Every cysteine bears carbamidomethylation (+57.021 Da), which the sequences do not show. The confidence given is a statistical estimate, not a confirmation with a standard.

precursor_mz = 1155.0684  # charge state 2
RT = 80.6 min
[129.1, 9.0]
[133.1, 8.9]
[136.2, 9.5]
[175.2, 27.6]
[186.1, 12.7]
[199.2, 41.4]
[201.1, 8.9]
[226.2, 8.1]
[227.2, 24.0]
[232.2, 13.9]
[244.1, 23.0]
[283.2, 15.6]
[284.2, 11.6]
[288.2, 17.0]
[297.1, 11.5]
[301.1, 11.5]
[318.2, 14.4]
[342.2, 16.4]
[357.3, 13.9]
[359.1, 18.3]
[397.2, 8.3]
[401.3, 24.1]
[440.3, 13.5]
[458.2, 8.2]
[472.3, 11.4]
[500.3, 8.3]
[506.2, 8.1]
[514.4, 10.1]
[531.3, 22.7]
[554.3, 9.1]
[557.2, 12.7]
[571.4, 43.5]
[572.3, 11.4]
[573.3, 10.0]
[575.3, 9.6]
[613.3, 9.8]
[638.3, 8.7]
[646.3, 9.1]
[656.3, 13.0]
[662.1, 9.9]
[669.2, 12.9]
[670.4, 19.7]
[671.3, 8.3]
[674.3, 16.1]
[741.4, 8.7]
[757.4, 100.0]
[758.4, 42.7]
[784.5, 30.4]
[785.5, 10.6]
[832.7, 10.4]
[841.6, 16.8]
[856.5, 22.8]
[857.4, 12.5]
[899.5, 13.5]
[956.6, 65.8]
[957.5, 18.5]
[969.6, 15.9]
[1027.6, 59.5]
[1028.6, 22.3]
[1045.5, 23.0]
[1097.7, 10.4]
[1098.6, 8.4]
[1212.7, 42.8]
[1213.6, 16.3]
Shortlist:
- YFQDDVLSEDKLVPEGIEGR 99%
Modifications: none
Mass error: -0.0 ppm
Matched intensity: 31%
Cleavages seen: 10 of 19
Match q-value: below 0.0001
Assigned peaks:
y1 175.2
y2 232.2
y5 531.3
y7 757.4
y8 856.5
y9 969.6
y10 1097.7
y11 1212.7
b4 554.3
b5 669.2
a2 283.2
y7 iso1 758.4
y8 iso1 857.4
y10 iso1 1098.6
y11 iso1 1213.6

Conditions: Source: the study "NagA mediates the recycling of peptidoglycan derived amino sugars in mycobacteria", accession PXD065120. Biological source: Mycolicibacterium smegmatis. Sample details: material: whole cells; medium: Middlebrook 7H9; time: mid-exponential phase (OD600 0.8); genotype: nagA deletion mutant. Proteins were subjected to digestion with trypsin. The measurements were made on Orbitrap Fusion. Fragment m/z values are accurate only to about 0.5.